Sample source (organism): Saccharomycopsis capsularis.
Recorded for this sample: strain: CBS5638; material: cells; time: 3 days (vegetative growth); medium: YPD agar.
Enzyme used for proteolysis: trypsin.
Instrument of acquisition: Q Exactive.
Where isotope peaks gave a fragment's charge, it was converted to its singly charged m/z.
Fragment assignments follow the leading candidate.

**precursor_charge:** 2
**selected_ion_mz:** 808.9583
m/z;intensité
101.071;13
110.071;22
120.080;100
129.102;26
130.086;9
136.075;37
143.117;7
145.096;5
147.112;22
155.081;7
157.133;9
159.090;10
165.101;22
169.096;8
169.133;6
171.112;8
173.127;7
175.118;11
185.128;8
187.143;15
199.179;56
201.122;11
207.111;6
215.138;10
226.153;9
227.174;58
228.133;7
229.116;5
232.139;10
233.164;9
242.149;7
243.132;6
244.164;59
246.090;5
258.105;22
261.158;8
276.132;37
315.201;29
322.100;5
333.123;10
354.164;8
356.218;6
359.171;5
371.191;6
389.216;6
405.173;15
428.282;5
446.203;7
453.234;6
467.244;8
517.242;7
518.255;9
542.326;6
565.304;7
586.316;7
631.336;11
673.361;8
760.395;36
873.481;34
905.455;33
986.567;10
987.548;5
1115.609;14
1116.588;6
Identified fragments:
147.112	y1
244.164	y2
315.201	y3
428.282	y4
542.326	y5
673.361	y6
760.395	y7
873.481	y8
986.567	y9
1115.609	y10
227.174	b2
631.336	b5
129.102	y1-18
130.086	y1-17
226.153	y2-18
199.179	a2
157.133	internal IA-28
169.096	internal AP
173.127	internal IS-28
185.128	internal IA
201.122	internal IS
215.138	internal EL-28
228.133	internal NI
233.164	internal LF-28
243.132	internal EL
246.090	internal MN
258.105	internal QE
261.158	internal LF
276.132	internal FQ
333.123	internal SMN
356.218	internal ELI
359.171	internal MNI
371.191	internal QEL
389.216	internal LFQ
405.173	internal FQE
446.203	internal ISMN
518.255	internal LFQE
101.071	Imm-Q
120.080	Imm-F
Leading candidate: LLFQELISMNIAPK
Estimated probability: 99%
Chemical formula: C75H125N17O20S
Calculated mass: 1615.9008 Da
Error: +0.8 ppm
Matched intensity: 73%
Observed mass: 1615.902 Da
Stretches of unproven order: F3-Q4